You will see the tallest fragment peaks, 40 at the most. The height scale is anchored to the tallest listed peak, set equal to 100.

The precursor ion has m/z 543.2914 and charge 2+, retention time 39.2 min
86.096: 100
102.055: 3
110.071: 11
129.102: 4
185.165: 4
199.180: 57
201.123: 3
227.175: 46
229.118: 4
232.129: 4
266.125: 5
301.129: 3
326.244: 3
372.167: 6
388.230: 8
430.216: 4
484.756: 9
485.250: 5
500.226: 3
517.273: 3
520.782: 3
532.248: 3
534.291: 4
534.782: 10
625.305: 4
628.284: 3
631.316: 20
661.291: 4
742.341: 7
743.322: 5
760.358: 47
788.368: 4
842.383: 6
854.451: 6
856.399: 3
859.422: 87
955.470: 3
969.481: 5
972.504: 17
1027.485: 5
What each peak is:
y2 232.129
y5 625.305
y6 788.368
b2 227.175
b7 854.451
b8++ 484.756
y7-NH3 842.383
y8-NH3 955.470
a2 199.180
precursor-H2O++ 534.291
precursor-NH3++ 534.782
internal HQ 266.125
internal YH 301.129
internal AYH 372.167
internal LAYH 485.250
internal AYHQ 500.226
immonium L/I 86.096
immonium H 110.071
Shortlist:
- ILAYHQQNV	0.99
Chemical formula: C49H76N14O14
Theoretical neutral mass: 1084.5665 Da
Error: +1.6 ppm
Matched intensity: 54%
Backbone bonds with an ion: 5 of 8
Source protein: B-cell CLL/lymphoma 9-like protein (BCL9L, Q86UU0)
Location: 263-271
Residues the ladder does not order: H5-Q7
Likely co-fragmented peptide: ILVENENRV, 2+, precursor 543.30. Ions: b3 326.244, y3 388.230, y4 517.273, y5 631.316, y6 760.358, y7 859.422

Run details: Sample organism: Homo sapiens. Digestion enzyme: none used. The measurements used Orbitrap Fusion as the mass spectrometer and HCD for fragmentation.